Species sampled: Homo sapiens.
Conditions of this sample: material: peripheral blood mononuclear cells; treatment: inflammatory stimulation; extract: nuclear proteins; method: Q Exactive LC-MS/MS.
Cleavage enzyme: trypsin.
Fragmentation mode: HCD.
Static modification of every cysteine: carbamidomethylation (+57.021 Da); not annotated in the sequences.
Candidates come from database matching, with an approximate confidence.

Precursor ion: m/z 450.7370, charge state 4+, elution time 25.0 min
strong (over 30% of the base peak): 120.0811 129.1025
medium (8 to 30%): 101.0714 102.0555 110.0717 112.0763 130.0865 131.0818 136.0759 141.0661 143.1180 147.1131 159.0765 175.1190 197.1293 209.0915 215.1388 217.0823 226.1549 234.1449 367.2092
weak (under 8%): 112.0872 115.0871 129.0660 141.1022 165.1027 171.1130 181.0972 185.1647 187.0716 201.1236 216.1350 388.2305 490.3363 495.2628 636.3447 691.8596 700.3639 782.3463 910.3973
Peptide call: TGEIQFSREFDKKSK
Certainty: 90%
Close rivals: none found
Chemical formula: C79H126N22O26
Calculated monoisotopic mass: 1798.9214 Da
Precursor mass error: -1.4 ppm
Share of listed intensity explained: 51%
Cleavages seen: 6 of 14
Protein: Desmoglein-4 (DSG4, Q86SJ6)
Location: 443-457
Order not fixed by the main ion series: T1-G2, E3-I4, F6-D11
Explained peaks:
* 129.1025 = y1-H2O
* 120.0811 = imm(F)
* 159.0765 = b2
* 130.0865 = y1-NH3
* 102.0555 = imm(E)
* 147.1131 = y1
* 234.1449 = y2
* 131.0818 = a2
* 141.0661 = b2-H2O
* 101.0714 = imm(Q)
* 636.3447 = y10++
* 490.3363 = y4
* 691.8596 = y11-NH3++
* 700.3639 = y11++
* 216.1350 = y2-H2O
* 112.0872 = imm(R-NH3)